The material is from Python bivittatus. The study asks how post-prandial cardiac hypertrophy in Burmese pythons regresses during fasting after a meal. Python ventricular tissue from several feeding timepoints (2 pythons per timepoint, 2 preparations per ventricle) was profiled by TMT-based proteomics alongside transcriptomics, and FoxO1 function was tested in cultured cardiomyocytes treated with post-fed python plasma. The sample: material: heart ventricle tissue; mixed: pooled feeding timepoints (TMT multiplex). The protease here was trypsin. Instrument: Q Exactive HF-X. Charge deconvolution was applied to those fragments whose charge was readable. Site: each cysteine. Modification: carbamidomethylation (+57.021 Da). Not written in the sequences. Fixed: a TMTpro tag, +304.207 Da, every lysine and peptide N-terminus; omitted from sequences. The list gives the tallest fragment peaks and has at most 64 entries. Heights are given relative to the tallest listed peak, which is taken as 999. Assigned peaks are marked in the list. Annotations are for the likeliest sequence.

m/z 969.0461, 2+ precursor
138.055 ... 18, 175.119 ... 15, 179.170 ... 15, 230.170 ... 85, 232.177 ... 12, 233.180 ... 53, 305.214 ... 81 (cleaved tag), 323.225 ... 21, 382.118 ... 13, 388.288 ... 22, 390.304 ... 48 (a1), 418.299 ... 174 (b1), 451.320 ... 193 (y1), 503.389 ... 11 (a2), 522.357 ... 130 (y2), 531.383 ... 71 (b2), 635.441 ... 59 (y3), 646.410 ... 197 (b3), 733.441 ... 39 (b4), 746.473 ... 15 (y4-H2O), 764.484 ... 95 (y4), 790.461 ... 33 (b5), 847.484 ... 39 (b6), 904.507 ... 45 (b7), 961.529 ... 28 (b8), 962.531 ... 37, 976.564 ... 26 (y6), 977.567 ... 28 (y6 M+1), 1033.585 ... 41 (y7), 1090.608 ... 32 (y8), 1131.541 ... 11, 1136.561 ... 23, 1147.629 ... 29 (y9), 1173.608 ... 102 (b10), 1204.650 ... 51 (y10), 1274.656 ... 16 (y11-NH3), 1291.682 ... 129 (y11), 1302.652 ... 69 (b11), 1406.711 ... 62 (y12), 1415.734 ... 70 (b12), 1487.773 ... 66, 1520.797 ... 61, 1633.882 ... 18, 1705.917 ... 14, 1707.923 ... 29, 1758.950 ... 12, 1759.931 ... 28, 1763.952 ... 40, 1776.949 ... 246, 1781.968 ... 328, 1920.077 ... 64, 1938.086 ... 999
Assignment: LLDSGGGGPDELAK (confidence 99%)
Chemical formula: C72[13C]14H143N17[15N]4O28 | Theoretical neutral mass: 1936.0763 Da | Mass error: +0.7 ppm | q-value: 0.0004 | Source protein: Drebrin-like protein isoform X1 (LOC103052579, A0A9F5J185) | Location: 59-72 | Neutral mass: 1936.078 Da | Order taken from the database: P9-D10